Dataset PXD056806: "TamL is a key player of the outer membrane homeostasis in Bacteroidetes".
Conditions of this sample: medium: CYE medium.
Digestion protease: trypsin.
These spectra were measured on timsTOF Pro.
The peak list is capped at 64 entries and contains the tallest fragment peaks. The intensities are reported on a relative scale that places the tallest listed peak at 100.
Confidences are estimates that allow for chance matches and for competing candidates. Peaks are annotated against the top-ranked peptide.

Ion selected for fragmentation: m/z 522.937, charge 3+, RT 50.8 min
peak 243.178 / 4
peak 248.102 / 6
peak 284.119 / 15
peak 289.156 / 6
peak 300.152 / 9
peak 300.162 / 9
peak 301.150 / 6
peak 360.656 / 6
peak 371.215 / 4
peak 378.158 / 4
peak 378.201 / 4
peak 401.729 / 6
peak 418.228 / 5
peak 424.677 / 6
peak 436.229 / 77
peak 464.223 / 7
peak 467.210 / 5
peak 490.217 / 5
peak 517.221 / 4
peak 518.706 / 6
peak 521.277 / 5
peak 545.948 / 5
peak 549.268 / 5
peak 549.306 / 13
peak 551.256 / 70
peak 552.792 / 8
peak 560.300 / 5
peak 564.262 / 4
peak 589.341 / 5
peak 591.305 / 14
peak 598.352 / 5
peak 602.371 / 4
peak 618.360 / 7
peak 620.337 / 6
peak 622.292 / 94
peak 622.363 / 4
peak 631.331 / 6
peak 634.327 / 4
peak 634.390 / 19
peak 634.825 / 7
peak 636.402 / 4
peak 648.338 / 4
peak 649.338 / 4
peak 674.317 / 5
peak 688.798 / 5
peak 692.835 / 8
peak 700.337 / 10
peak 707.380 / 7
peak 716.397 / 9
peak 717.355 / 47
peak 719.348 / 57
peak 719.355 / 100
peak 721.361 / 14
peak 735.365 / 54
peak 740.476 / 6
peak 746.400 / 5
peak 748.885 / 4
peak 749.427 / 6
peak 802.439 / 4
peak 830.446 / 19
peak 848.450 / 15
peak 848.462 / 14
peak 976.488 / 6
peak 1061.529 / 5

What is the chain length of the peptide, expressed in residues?
It has 15 residues.

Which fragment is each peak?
{"y3": 289.156, "y4": 436.229, "y5": 551.256, "y6": 622.292, "y7": 719.348, "y10": 976.488, "y11 2+": 552.792, "y12 2+": 634.327, "b3": 300.152, "b5": 591.305, "b6": 648.338, "b7": 735.365, "b8": 848.450, "b7-H2O": 717.355, "b8-H2O": 830.446, "a6": 620.337}

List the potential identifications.
ADIYKGSIPADFGGR (99%)

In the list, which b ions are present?
b3, b5, b6, b7 and b8.

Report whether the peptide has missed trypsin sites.
1, C-terminal to K5.

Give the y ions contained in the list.
y3, y4, y5, y6, y7, y10, y11 and y12.

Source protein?
TonB-dependent Receptor Plug Domain (SAMN05444388_101504, A0A1M5GPF1), residues 347 to 361.